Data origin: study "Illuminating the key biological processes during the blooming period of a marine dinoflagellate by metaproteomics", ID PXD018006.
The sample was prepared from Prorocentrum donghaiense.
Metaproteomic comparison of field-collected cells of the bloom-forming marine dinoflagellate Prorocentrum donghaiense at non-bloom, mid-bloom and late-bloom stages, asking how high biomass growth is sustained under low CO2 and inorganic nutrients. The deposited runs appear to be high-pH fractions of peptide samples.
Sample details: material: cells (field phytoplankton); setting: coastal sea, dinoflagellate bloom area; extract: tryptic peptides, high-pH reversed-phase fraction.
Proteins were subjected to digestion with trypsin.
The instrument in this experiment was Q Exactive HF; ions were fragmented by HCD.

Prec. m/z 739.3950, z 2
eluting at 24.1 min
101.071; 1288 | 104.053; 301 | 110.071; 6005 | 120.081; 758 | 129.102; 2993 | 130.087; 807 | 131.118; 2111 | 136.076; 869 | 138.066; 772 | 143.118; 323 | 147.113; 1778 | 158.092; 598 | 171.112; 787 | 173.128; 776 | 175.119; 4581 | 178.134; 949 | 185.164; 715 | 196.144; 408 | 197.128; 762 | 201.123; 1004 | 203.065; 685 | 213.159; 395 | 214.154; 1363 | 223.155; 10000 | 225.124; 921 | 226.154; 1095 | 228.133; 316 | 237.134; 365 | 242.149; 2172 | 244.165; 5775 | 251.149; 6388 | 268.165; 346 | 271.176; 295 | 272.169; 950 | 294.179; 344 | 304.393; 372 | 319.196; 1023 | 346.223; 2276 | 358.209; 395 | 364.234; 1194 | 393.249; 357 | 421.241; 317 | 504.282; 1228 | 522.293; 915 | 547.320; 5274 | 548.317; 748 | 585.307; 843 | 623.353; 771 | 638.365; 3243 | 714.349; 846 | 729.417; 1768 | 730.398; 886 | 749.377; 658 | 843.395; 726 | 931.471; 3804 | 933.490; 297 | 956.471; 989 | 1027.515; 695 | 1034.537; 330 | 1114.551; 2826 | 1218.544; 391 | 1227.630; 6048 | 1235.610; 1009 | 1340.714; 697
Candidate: HIISALEEAQNPR [near certain]
Modifications: none; Elemental formula: C63H104N20O21; Monoisotopic mass: 1476.7685 Da; Mass error: +4.7 ppm; Share of listed intensity explained: 48%; Bond coverage: 10 of 12; Neutral mass: 1476.775 Da; Residues whose order the peaks leave open: A9-N11
What each peak is: 223.16 = a2 | 251.15 = b2 | 1227.63 = y11 | 110.07 = immonium H | 175.12 = y1 | 1114.55 = y10 | 346.22 = b3-H2O | 101.07 = immonium Q | 364.23 = b3 | 201.12 = internal-IS | 956.47 = y8 | 272.17 = y2 | 714.35 = y6 | 585.31 = y5 | 173.13 = internal-IS-CO | 843.40 = y7 | 1340.71 = y12 | 1027.52 = y9 | 158.09 = y1-NH3